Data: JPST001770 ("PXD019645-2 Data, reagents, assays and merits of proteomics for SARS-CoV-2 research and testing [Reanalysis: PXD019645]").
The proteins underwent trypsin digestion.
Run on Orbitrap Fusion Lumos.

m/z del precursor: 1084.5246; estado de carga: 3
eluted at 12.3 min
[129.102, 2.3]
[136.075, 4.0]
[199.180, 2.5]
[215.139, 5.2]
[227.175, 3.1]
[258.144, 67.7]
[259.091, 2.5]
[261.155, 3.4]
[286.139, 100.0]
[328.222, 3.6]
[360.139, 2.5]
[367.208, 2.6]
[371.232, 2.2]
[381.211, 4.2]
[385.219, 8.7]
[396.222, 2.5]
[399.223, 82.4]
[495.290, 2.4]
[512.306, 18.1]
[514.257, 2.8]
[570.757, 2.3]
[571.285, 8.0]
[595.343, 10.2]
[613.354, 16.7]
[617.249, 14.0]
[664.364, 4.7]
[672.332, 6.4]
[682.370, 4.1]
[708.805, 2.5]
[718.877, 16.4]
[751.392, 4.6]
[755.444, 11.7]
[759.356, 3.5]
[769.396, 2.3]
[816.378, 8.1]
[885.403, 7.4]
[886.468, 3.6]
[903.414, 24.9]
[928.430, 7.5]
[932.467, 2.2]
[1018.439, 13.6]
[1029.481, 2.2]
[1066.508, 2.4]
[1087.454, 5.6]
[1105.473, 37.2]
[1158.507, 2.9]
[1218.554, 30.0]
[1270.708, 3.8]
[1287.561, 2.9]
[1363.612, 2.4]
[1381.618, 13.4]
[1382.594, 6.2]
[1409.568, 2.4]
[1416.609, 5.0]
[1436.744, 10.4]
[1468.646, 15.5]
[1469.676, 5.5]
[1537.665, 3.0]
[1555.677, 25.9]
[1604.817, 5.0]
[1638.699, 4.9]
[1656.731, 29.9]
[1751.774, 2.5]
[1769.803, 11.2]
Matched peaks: y2 +NK at 261.16, y7 at 755.44, y12 at 1270.71, b5 at 617.25, b8 +PTL at 928.43, b9 +T at 1029.48, b10 +E at 1158.51, b11 +E at 1287.56, b12 +E at 1416.61, b12(2+) at 708.81, y1-H2O at 129.10, b10-H2O(2+) at 570.76, b25-NH3(2+) at 1381.62, Imm-Y at 136.08
Putative peptide: SREEDPTLTEEEISAMYSSVNKPGQLVNK - 90%
Molecular formula: C137H223N37O52S
Calculated monoisotopic mass: 3250.5664 Da
Mass error: -4.4 ppm
Backbone bonds with an ion: 9 of 28